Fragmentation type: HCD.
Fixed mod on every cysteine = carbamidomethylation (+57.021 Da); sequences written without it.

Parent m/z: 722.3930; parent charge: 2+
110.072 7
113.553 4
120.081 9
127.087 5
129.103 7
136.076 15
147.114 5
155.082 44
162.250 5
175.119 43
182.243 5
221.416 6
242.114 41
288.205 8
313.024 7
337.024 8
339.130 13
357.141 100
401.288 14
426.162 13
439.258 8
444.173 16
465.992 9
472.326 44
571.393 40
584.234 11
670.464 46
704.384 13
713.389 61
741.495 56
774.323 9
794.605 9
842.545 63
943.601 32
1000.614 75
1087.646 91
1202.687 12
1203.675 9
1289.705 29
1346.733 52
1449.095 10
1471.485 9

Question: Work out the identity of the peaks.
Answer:
  127.087 a2+
  155.082 b2+
  175.119 y1+
  242.114 b3+
  288.205 y2+
  339.130 b4-H2O+
  357.141 b4+
  401.288 y3+
  426.162 b5-H2O+
  444.173 b5+
  472.326 y4+
  571.393 y5+
  584.234 b7-H2O+
  670.464 y6+
  713.389 p-H2O++
  741.495 y7+
  774.323 b9+
  842.545 y8+
  943.601 y9+
  1000.614 y10+
  1087.646 y11+
  1202.687 y12+
  1289.705 y13+
  1346.733 y14+

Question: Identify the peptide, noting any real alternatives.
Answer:
1. PGSDSGTTAVVALIR - almost certain